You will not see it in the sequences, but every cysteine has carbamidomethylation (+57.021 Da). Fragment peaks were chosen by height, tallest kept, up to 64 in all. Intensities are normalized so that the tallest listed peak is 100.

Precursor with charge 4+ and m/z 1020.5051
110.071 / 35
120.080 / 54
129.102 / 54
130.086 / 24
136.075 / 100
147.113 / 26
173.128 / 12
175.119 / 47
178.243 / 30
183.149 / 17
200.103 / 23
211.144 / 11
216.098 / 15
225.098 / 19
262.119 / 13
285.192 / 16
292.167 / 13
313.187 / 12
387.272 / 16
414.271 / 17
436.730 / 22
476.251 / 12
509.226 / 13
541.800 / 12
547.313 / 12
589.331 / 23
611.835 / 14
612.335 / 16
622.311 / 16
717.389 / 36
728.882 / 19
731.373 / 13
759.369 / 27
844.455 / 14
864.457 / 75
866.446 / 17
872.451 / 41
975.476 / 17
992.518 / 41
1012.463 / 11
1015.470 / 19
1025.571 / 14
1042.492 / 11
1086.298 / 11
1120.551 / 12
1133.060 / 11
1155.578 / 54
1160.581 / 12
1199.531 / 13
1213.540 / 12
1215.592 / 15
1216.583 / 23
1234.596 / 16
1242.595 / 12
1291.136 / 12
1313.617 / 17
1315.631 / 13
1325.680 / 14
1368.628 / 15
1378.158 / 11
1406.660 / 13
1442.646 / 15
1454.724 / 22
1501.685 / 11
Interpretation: SHFHIHLPLLGNNDFYKNDFSQEGLYQFQSDVIR
Match confidence: 0.99
Theoretical neutral mass: 4077.9762 Da
Bond coverage: 16 of 33
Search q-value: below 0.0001
Observed mass: 4077.991 Da
Stretches of unproven order: S1-H2, F3-H4, P8-L9, L10-D14, F15-Q22, G24-L25, S30-D31, V32-I33
Ions assigned:
* 175.119 = y(1)
* 387.272 = y(3)
* 589.331 = y(5)
* 717.389 = y(6)
* 864.457 = y(7)
* 992.518 = y(8)
* 1155.578 = y(9)
* 1325.680 = y(11)
* 1454.724 = y(12)
* 1242.595 = y(20)++
* 225.098 = b(2)
* 509.226 = b(4)
* 622.311 = b(5)
* 759.369 = b(6)
* 872.451 = b(7)
* 436.730 = b(7)++
* 541.800 = b(9)++
* 975.476 = b(25)+++
* 476.251 = b(8)-H2O++
* 731.373 = a(6)
* 844.455 = a(7)
* 183.149 = LP-CO internal
* 211.144 = LP internal
* 216.098 = SQ internal
* 292.167 = YK internal
* 110.071 = immonium H
* 120.080 = immonium F
* 136.075 = immonium Y

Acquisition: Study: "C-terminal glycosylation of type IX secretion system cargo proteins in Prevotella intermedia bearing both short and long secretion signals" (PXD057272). The sample is from Prevotella intermedia ATCC 25611 = DSM 20706. Sample details: strain: ATCC 25611; medium: brain-heart infusion and tryptic soy broth with hemin, vitamin K and cysteine; time: 24 h growth. Protease used: trypsin. The instrument was Orbitrap Fusion Lumos.